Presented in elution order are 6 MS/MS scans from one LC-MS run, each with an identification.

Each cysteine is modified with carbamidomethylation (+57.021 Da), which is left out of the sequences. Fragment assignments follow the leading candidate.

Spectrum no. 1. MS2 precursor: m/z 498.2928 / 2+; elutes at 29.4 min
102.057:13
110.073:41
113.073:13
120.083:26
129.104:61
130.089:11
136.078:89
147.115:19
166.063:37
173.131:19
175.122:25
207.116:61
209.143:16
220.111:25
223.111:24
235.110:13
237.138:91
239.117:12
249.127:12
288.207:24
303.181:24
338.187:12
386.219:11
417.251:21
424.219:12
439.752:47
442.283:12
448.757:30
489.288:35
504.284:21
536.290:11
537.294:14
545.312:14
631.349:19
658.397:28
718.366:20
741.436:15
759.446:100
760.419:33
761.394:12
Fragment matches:
  175.122 y1
  303.181 y2
  545.312 y4
  658.397 y5
  759.446 y6
  448.757 y7²⁺
  237.138 b2
  338.187 b3
  741.436 y6-H2O
  439.752 y7-H2O²⁺
  209.143 a2
  489.288 prec-H2O²⁺
  239.117 internal HT
  102.057 imm. E
  110.073 imm. H
Suggested sequence: VHTLIEQR
Posterior probability: 99%
Alternatives: none
Mods: none; Precursor error: +15.1 ppm; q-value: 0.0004; Neutral mass: 994.571 Da; Order not shown by the fragments: I5-E6

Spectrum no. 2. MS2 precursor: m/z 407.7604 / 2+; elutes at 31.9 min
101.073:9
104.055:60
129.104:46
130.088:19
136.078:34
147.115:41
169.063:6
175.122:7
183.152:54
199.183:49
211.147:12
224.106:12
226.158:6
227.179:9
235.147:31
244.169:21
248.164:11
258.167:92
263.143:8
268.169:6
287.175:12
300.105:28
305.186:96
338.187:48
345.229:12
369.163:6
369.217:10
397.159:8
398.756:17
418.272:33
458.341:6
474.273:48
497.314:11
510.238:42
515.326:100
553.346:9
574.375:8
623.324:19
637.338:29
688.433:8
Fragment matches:
  147.115 y1
  244.169 y2
  130.088 y1-NH3
  398.756 prec-H2O²⁺
Suggested sequence: ESIKIPK
Posterior probability: 90%
Alternatives: none
Mods: none; Precursor error: +12.6 ppm; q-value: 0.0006; Neutral mass: 813.506 Da; Order not shown by the fragments: E1-I5

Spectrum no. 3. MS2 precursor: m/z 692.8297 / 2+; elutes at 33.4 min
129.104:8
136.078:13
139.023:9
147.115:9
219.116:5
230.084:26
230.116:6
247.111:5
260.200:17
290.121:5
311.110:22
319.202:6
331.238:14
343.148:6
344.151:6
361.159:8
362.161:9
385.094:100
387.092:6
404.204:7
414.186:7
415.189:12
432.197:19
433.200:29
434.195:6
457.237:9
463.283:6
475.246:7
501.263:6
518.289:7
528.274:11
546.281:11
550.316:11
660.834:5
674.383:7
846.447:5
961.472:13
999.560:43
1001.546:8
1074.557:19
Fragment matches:
  147.115 y1
  319.202 y3
  846.447 y8
  961.472 y9
  1074.557 y10
  311.110 b2
  129.104 y1-H2O
  247.111 b2-CH4SO
  660.834 prec-CH4SO²⁺
  136.078 imm. Y
Suggested sequence: YM[Oxidation]IDDGQQVTAK
Posterior probability: 90%
Alternatives: none
Mods: oxidation on M2; Precursor error: +7.8 ppm; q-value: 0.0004; Neutral mass: 1383.645 Da; Order not shown by the fragments: Y1-M2, D5-V9, T10-A11

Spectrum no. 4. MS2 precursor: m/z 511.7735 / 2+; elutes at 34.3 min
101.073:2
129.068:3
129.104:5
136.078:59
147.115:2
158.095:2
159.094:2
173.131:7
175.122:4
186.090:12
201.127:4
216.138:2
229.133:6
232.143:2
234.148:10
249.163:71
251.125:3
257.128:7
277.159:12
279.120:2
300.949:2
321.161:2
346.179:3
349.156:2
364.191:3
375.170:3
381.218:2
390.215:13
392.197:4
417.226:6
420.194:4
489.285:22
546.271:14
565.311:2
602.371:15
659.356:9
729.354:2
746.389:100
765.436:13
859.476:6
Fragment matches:
  175.122 y1
  417.226 y3
  546.271 y4
  659.356 y5
  746.389 y6
  859.476 y7
  277.159 b2
  364.191 b3
  158.095 y1-NH3
  346.179 b3-H2O
  249.163 a2
  173.131 internal IS-CO
  201.127 internal IS
  101.073 imm. Q
  136.078 imm. Y
Suggested sequence: YISIENQR
Posterior probability: 99%
Alternatives: none
Mods: none; Precursor error: +12.9 ppm; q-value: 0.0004; Neutral mass: 1021.532 Da; Order not shown by the fragments: N6-Q7

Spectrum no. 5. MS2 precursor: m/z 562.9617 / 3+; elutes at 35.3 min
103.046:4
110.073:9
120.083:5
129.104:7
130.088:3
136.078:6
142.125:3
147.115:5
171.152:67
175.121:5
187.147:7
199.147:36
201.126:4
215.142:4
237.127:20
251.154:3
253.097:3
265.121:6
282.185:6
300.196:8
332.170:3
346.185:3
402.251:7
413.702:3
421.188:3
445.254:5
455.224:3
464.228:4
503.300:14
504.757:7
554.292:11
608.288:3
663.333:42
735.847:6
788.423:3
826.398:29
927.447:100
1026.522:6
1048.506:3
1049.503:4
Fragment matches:
  147.115 y1
  788.423 y7
  251.154 b2
  608.288 b5
  130.088 y1-NH3
  110.073 imm. H
  136.078 imm. Y
Suggested sequence: HLDNQYKDEVNALK
Posterior probability: 90%
Alternatives: none
Mods: none; Precursor error: +15.4 ppm; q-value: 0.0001; Neutral mass: 1685.863 Da; Order not shown by the fragments: H1-L2, D3-Q5, Y6-K7, D8-L13

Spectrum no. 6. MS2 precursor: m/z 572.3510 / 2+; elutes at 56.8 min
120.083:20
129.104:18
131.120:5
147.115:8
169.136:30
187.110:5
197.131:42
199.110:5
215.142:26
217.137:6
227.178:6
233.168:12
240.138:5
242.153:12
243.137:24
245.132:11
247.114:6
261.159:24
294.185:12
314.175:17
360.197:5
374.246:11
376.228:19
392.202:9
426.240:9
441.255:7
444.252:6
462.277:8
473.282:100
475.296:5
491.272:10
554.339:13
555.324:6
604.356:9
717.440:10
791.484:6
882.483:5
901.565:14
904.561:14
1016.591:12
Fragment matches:
  147.115 y1
  261.159 y2
  392.202 y3
  491.272 y4
  604.356 y5
  717.440 y6
  901.565 y8
  243.137 b2
  314.175 b3
  129.104 y1-H2O
  215.142 a2
Suggested sequence: LEALLIVMNK
Posterior probability: 99%
Alternatives: none
Mods: none; Precursor error: +12.3 ppm; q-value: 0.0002; Neutral mass: 1142.687 Da; Order not shown by the fragments: L1-E2

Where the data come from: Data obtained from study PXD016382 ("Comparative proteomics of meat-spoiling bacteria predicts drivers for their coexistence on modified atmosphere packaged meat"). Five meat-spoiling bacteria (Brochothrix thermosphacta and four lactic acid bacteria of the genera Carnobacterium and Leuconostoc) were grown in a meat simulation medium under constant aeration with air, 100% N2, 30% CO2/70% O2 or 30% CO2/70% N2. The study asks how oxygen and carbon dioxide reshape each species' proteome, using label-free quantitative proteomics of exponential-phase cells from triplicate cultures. Proteins were digested with trypsin. Recorded with HCD fragmentation (instrument: Q Exactive HF-X).